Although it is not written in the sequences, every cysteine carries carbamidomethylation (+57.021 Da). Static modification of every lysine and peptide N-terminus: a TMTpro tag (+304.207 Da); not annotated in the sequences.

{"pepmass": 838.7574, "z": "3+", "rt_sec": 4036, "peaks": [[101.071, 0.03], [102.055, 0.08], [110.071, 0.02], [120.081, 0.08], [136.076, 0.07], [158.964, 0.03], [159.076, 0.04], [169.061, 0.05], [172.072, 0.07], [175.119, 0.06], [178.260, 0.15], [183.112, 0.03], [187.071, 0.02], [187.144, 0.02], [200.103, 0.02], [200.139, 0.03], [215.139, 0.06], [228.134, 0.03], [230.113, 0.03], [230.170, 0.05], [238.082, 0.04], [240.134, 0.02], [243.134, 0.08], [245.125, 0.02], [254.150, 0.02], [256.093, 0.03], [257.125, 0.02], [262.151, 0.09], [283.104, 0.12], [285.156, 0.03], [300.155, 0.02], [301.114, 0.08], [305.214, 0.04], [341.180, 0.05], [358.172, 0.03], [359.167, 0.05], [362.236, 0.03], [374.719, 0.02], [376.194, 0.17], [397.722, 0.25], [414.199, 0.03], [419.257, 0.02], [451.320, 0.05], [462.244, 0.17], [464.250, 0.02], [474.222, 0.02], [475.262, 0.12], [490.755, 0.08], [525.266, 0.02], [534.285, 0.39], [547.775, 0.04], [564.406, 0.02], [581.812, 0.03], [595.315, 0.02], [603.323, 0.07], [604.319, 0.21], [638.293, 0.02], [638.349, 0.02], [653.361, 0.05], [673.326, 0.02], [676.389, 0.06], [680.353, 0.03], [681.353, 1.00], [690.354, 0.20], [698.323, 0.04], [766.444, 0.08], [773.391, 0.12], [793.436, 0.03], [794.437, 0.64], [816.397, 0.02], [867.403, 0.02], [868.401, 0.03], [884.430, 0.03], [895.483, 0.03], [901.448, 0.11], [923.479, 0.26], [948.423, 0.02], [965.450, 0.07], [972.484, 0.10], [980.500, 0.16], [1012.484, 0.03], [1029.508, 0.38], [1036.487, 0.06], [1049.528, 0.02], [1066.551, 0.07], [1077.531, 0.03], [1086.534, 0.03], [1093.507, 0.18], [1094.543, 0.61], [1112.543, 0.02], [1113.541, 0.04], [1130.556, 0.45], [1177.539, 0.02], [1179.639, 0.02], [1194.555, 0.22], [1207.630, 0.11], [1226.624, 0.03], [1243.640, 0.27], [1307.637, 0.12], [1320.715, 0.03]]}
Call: GGDFLEGNIITGAQM(+15.99)SQVNSR
Match confidence: 0.99
Formula: C99[13C]7H173N29[15N]2O37S | Monoisotopic mass: 2513.2505 Da | Precursor error: -0.0 ppm | Matched intensity: 79% | Cleavages seen: 19 of 20 | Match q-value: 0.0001 | Residues the ladder does not order: Q14-M15
Assigned peaks:
- 175.12: y1
- 262.15: y2
- 376.19: y3
- 475.26: y4
- 603.32: y5
- 690.35: y6
- 965.45: y8
- 1036.49: y9
- 1093.51: y10
- 1194.56: y11
- 1307.64: y12
- 362.24: b1
- 419.26: b2
- 534.29: b3
- 681.35: b4
- 794.44: b5
- 923.48: b6
- 980.50: b7
- 1094.54: b8
- 1207.63: b9
- 1320.72: b10
- 245.13: y2-17
- 359.17: y3-17
- 673.33: y6-17
- 773.39: y7-64
- 901.45: y8-64
- 948.42: y8-17
- 474.22: y8-18(2+)
- 972.48: y9-64
- 1029.51: y10-64
- 1130.56: y11-64
- 1243.64: y12-64
- 653.36: a4
- 766.44: a5
- 895.48: a6
- 1066.55: a8
- 1179.64: a9
- 159.08: int. TG
- 169.06: int. EG-18
- 172.07: int. GN
- 187.07: int. EG
- 187.14: int. IT-28
- 200.10: int. AQ
- 200.14: int. NI-28
- 215.14: int. IT
- 228.13: int. NI
- 230.11: int. TGA
- 243.13: int. LE
- 257.13: int. GAQ
- 283.10: int. EGN-18
- 285.16: int. GNI
- 300.16: int. LEG
- 301.11: int. EGN
- 358.17: int. TGAQ
- 414.20: int. LEGN
- 101.07: immonium Q
- 102.06: immonium E
- 120.08: immonium F
- 305.21: whole tag

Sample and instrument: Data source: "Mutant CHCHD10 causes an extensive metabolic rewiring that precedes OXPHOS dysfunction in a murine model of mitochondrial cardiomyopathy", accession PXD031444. The sample under study is from Mus musculus. Digestion: trypsin. Measured on Orbitrap Fusion Lumos (HCD).